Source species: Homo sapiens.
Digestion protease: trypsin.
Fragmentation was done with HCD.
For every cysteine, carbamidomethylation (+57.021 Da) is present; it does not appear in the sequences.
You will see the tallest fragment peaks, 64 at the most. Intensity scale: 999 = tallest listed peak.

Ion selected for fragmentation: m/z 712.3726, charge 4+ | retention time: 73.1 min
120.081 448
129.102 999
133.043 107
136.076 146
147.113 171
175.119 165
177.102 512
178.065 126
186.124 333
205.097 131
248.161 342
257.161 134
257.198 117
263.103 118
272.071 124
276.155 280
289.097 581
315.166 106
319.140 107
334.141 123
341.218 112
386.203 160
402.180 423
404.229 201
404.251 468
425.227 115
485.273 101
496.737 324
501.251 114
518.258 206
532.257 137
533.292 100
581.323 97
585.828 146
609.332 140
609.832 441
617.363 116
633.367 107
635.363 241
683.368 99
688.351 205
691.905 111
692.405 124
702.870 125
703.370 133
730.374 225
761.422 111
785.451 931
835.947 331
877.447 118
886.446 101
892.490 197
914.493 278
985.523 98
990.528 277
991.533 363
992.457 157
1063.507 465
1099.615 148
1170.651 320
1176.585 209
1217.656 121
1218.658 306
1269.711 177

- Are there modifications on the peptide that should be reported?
  None.

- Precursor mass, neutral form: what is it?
  2845.461 Da; that is (m/z − 1.00728) times 4.

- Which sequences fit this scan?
  1) GKSKEEAFDAICQLVAGKEPANVGVTK (near certain, 99%)

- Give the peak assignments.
  120.08 (Imm-F), 129.10 (y1-H2O+), 133.04 (Imm-C(cam)), 147.11 (y1+), 186.12 (b2+), 248.16 (y2+), 257.16 (int. AGK), 263.10 (int. FD), 289.10 (int. CQ), 315.17 (int. GKE), 334.14 (int. AFD), 341.22 (int. QLV), 386.20 (int. AGKE), 402.18 (int. ICQ), 404.25 (y4+), 496.74 (b9++), 501.25 (int. CQLV), 532.26 (b10++), 585.83 (y12++), 617.36 (y6+), 635.36 (y13++), 691.91 (y14++), 692.41 (y14++ isotope), 730.37 (b7+), 785.45 (y8+), 835.95 (y16++), 877.45 (b8+), 892.49 (y17++), 914.49 (y9+), 985.52 (y19++), 1063.51 (b10+), 1099.62 (y11+), 1170.65 (y12+), 1176.59 (b11+), 1269.71 (y13+)

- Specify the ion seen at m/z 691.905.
  That peak, m/z 691.905, is y14++: the last 14 residues (LVAGKEPANVGVTK), charge 2+.